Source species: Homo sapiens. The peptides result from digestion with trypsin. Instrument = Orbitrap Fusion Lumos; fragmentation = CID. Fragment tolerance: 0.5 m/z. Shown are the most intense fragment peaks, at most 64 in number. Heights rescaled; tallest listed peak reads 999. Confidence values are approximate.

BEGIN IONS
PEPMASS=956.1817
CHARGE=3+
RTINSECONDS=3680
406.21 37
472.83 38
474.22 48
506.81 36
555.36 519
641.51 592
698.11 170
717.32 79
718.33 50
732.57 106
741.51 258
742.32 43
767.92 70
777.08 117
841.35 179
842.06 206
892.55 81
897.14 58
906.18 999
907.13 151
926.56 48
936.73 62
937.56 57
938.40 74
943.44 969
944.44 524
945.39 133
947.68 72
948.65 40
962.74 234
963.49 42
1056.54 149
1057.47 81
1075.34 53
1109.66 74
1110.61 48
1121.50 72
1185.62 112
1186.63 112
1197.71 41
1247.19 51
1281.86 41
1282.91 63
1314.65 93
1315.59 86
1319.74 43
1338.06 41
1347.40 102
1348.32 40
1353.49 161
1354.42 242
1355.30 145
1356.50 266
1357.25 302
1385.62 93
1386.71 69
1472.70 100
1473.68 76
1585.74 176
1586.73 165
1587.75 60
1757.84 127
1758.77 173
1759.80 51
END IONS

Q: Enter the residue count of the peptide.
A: 21 residues long.

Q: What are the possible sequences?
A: (tmtpro)-TK(tmtpro)VGDGDLSAEEIPENEVSLR
ID confidence: almost certain
Other contenders: none

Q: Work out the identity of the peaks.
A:
* 406.21 = b1
* 474.22 = y4
* 555.36 = b5++
* 641.51 = b7++
* 698.11 = b8++
* 717.32 = y6
* 732.57 = b9-H2O++
* 741.51 = b9++
* 767.92 = b10-H2O++
* 777.08 = b10++
* 841.35 = b11++
* 897.14 = b12-H2O++
* 906.18 = b12++
* 943.44 = y8
* 944.44 = y8 13C
* 962.74 = b13++
* 1056.54 = y9
* 1057.47 = y9 13C
* 1109.66 = b5
* 1110.61 = b5 13C
* 1185.62 = y10
* 1314.65 = y11
* 1315.59 = y11 13C
* 1385.62 = y12
* 1386.71 = y12 13C
* 1472.70 = y13
* 1473.68 = y13 13C
* 1585.74 = y14
* 1586.73 = y14 13C
* 1757.84 = y16

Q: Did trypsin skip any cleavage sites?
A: No cut occurred after K2, so the count is 1.

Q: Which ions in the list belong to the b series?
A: b1, b5, b7, b8, b9, b10, b11, b12 and b13.

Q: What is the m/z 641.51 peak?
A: m/z 641.51 corresponds to b7++, i.e. the first 7 residues (TKVGDGD), charge 2+.

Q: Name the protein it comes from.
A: Ribosomal RNA processing protein 1 homolog B (RRP1B, Q14684), residues 237 to 257.